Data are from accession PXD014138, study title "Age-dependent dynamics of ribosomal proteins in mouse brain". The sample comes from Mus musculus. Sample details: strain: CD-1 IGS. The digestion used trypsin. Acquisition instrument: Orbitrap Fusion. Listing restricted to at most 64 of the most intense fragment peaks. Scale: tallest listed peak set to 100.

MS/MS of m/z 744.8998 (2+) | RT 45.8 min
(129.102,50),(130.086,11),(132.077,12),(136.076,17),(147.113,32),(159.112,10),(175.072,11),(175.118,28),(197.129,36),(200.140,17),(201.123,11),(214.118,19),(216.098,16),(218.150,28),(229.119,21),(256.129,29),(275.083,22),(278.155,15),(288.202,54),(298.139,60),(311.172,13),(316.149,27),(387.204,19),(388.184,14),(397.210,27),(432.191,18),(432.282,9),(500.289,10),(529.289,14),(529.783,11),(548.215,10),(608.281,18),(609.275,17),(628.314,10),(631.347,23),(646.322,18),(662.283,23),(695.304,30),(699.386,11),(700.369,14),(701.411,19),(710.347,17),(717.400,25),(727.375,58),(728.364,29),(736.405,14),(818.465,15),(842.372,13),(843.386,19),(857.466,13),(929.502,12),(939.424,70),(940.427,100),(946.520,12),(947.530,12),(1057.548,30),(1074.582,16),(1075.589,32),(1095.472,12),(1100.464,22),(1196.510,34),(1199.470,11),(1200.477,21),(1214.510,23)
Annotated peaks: 147.113 (y1 +K); 218.150 (y2 +A); 432.282 (y4 +TI); 818.465 (y7 +EKE); 946.520 (y8 +Q); 1074.582 (y9 +Q); 229.119 (b2 +(+27.99)-SI); 316.149 (b3 +S); 129.102 (y1-H2O); 130.086 (y1-NH3); 200.140 (y2-H2O); 929.502 (y8-NH3); 1057.548 (y9-NH3); 298.139 (b3-H2O); 397.210 (b4-H2O); 201.123 (a2); 947.530 (y8 13C)
Leading candidate: (+27.99)-SISVQQEKETIAK
Reliability: moderate, 80%
Not ruled out: S(+27.99)ISVQQEKETIAK [very weak, 5%]; another sequence or form [very weak, 15%]
The fragments leave the site open.
From protein: ATP synthase peripheral stalk subunit b, mitochondrial (Atp5pb, Q9CQQ7)
Protein positions: 226-238
Neutral mass: 1487.785 Da